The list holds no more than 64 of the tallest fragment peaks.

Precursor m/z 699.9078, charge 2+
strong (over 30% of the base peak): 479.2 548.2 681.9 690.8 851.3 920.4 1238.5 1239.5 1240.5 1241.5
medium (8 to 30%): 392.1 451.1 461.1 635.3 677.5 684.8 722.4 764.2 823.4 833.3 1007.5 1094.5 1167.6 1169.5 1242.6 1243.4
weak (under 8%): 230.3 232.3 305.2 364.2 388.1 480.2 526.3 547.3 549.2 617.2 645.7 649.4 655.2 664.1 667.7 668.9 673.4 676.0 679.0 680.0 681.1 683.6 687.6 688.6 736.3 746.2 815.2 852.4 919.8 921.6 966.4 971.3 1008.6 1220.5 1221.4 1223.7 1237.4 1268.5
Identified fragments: 635.3 is y3 +SPK(tmtpro) | 722.4 is y4 +S | 823.4 is y5 +T | 920.4 is y6 +P | 1007.5 is y7 +S | 392.1 is b1 +(tmtpro)-S | 479.2 is b2 +S | 764.2 is b5 +PTS | 851.3 is b6 +S | 617.2 is y3-18 | 746.2 is b5-18 | 833.3 is b6-18 | 364.2 is a1 | 736.3 is a5 | 451.1 is a2 or y1 | 461.1 is b2-18 or y6^2 | 548.2 is y2 or a3 | 690.8 is precursor-18^2 | 480.2 is b2 13C | 852.4 is b6 13C | 921.6 is y6 13C | 1008.6 is y7 13C
Peptide call: (tmtpro)-SSPTSSPK(tmtpro) (firm, 99%)
PTMs: a TMTpro tag on the N-terminus and a TMTpro tag on K8 | Calculated mass: 1397.8011 Da | Error: -0.1 ppm | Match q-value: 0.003 | Organism: Homo sapiens | Observed mass: 1397.801 Da | Peptide ends: one end was not made by the enzyme

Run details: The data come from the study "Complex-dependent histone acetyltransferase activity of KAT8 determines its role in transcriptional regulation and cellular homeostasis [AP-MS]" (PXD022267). The sample comes from Homo sapiens. Digestion of the proteins employed trypsin. The instrument was Orbitrap Fusion Lumos, and the fragmentation method was CID. Fragment masses are of low resolution, good to about 0.5 m/z.